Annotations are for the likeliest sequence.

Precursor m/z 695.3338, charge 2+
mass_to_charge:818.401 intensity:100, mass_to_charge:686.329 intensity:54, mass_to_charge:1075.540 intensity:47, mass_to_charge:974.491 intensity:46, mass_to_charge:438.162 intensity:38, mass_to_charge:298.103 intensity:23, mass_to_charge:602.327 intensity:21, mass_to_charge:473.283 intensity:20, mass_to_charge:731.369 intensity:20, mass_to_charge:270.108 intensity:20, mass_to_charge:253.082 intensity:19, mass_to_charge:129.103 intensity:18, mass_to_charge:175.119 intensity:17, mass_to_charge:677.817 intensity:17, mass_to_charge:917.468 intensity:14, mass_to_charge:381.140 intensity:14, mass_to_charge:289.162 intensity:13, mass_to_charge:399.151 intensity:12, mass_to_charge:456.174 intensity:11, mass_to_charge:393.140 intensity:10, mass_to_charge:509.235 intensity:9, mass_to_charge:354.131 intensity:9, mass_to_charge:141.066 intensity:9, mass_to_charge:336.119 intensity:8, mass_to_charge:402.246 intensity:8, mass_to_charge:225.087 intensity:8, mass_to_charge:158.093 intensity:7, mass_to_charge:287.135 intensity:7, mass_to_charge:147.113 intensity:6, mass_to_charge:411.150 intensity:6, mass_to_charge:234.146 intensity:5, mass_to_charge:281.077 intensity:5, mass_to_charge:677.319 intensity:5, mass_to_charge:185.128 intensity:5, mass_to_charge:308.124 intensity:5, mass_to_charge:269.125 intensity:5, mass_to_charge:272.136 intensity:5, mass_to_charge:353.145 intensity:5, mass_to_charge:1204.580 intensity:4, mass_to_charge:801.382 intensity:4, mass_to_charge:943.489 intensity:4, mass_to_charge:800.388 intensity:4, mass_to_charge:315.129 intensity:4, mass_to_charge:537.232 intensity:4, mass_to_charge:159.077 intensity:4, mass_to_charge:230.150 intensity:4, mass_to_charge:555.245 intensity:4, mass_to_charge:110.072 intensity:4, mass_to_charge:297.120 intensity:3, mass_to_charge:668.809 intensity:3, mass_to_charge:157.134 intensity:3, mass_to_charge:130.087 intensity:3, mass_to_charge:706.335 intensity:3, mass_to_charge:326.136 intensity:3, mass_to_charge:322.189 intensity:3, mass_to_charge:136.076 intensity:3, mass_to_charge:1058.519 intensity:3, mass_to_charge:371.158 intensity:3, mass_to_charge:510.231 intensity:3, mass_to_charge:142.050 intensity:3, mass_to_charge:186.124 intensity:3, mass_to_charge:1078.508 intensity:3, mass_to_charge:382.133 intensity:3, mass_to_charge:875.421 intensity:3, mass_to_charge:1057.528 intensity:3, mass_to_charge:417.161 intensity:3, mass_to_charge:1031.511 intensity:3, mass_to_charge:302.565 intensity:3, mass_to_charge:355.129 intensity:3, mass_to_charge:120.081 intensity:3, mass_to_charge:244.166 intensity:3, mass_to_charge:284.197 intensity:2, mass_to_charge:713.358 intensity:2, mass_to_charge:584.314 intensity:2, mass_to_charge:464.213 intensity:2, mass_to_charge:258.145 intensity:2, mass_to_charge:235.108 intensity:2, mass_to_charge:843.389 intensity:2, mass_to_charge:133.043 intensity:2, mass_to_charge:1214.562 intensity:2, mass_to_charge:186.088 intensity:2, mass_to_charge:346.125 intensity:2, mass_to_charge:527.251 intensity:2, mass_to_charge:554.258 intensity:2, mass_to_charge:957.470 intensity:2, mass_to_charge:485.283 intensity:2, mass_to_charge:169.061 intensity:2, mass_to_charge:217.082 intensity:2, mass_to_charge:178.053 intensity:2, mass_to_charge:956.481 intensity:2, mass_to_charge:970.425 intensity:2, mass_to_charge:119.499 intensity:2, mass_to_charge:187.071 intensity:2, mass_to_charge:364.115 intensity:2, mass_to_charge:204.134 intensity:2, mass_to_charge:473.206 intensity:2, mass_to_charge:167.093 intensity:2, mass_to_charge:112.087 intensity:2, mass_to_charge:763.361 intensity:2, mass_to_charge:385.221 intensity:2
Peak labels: {"818.40": "y7", "686.33": "precursor-H2O(2+)", "1075.54": "y10", "974.49": "y9", "298.10": "b2-NH3", "602.33": "y5", "473.28": "y4", "731.37": "y6", "175.12": "y1", "917.47": "y8", "289.16": "y2", "399.15": "b3-NH3", "456.17": "b4-NH3", "141.07": "TG-H2O internal", "402.25": "y3", "158.09": "a1", "287.14": "a2", "185.13": "AI internal", "272.14": "y2-NH3", "1204.58": "y11", "801.38": "y7-NH3", "800.39": "y7-H2O", "315.13": "b2", "159.08": "TG internal", "555.25": "b5-NH3", "297.12": "b2-H2O", "157.13": "AI-CO internal", "1058.52": "y10-NH3", "1057.53": "y10-H2O", "417.16": "SEEA internal", "713.36": "y6-H2O", "584.31": "y5-H2O", "258.15": "TGV internal", "186.09": "b1", "346.13": "SEE internal", "554.26": "b5-H2O", "957.47": "y9-NH3", "217.08": "SE internal", "956.48": "y9-H2O", "112.09": "imm. R-NH3", "385.22": "y3-NH3"}
Call: [Carbamidomethyl]-QETGVSEEAINR
Assignment confidence: 0.70

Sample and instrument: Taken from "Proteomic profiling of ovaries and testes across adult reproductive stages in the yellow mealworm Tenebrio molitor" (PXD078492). The material is from Tenebrio molitor. Recorded for this sample: material: ovary; time: 1 days post-eclosion. Protease for the digest: trypsin. Instrument: Q Exactive HF, HCD.